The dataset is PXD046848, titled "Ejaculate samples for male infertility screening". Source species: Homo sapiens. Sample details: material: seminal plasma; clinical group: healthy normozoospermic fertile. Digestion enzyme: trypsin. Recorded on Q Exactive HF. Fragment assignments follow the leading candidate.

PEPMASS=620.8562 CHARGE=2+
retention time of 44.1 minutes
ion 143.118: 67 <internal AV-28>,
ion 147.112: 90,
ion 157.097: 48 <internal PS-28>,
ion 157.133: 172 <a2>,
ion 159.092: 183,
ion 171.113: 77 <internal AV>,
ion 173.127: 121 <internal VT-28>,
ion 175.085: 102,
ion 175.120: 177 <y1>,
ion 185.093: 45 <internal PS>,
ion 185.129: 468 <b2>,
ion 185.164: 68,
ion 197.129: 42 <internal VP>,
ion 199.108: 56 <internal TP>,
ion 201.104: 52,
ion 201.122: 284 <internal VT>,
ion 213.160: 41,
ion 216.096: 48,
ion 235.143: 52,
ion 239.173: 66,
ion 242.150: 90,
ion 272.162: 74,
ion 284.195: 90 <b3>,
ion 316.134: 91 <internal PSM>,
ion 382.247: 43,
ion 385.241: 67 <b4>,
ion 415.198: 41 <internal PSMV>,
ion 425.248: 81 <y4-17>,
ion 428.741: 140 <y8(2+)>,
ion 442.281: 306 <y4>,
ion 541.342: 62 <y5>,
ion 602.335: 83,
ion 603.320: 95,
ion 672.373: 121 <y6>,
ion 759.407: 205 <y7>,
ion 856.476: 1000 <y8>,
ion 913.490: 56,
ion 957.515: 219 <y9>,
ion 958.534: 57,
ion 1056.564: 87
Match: LAVTPSMVPLGR
Est. probability: 0.99
Chemical formula: C55H97N15O15S
Bonds covered: 8 of 11
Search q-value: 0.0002
Protein's organism: Homo sapiens
Neutral mass: 1239.698 Da